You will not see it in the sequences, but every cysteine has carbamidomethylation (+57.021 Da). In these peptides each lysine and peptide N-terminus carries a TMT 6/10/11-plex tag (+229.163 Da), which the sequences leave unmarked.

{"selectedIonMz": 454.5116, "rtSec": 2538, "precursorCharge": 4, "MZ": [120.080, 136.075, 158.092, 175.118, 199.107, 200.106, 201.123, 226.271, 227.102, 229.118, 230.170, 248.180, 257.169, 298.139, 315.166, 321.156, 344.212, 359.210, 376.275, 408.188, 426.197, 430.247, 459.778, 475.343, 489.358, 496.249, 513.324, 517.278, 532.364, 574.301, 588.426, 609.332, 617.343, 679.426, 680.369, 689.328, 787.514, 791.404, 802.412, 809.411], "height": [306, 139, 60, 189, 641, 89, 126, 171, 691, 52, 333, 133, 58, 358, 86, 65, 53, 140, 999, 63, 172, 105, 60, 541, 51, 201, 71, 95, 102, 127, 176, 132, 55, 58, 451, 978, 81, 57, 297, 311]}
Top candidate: EASGDLPEAQIVK
Estimated confidence: secure
Runners-up: -
Precursor error: -1.0 ppm
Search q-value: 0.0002
Source protein: Nuclear pore complex protein Nup98-Nup96 (NUP98, P52948)
Location: 1255-1267
Observed mass: 1814.017 Da
Stretches of unproven order: P7-E8, A9-Q10
Assigned peaks: 376.275 y1+, 475.343 y2+, 588.426 y3+, 787.514 y5+, 359.210 b1+, 430.247 b2+, 517.278 b3+, 574.301 b4+, 689.328 b5+, 802.412 b6+, 298.139 internal-PEA, 426.197 internal-PEAQ, 230.170 cleaved tag

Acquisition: The sample was prepared from Homo sapiens. Recorded for this sample: strain: SaOS-2; material: osteosarcoma cells; tmt mix: MST4 overexpression and empty vector control, three replicates each. Proteins were proteolysed with trypsin. MS/MS on Orbitrap Fusion, fragmentation by HCD.